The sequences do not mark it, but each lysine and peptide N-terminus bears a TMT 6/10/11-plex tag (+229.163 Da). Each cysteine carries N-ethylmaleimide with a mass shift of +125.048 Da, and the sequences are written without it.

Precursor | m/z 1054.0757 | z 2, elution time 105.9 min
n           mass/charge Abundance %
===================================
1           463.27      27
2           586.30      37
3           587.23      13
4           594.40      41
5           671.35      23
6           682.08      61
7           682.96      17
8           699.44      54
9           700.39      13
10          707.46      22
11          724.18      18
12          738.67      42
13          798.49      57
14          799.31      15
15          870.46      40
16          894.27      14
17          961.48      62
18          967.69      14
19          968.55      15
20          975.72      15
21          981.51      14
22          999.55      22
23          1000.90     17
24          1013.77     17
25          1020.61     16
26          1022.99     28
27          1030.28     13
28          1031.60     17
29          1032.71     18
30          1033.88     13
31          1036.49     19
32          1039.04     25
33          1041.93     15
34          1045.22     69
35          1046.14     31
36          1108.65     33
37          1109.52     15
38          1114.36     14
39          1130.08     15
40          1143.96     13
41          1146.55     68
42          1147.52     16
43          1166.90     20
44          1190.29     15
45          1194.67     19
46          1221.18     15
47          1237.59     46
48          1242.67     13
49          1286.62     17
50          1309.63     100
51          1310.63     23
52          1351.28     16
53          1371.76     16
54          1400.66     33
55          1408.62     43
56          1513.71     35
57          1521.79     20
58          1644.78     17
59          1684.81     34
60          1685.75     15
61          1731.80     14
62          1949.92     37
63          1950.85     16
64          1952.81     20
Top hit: ANGNLVYFEYIMSK
ID confidence: 0.99
Chemical formula: C92[13C]8H153N19[15N]2O26S | Error: +6.8 ppm | Matched intensity: 57% | Protein match: Prolyl 4-hydroxylase subunit alpha-1 (P4ha1, Q60715) | Residues whose order the peaks leave open: A1-N4
Ion assignments: y2 463.27, b4 586.30, b4 iso1 587.23, y3 594.40, a5 671.35, b5 699.44, b5 iso1 700.39, y4 707.46, b6 798.49, b6 iso1 799.31, y5 870.46, b7 961.48, y6-H2O 981.51, y6 999.55, precursor-H2O^2 1045.22, b8 1108.65, b8 iso1 1109.52, y7 1146.55, y7 iso1 1147.52, b9 1237.59, y8 1309.63, y8 iso1 1310.63, b10 1400.66, y9 1408.62, b11 1513.71, y10 1521.79, b12 1644.78, b13 1731.80

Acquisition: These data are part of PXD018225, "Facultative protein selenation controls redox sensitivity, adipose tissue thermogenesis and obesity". The sample was obtained from Mus musculus. Digested with trypsin. Recorded with CID fragmentation (instrument: LTQ Orbitrap Velos). Fragments were measured at unit resolution, so match them within 0.5 m/z.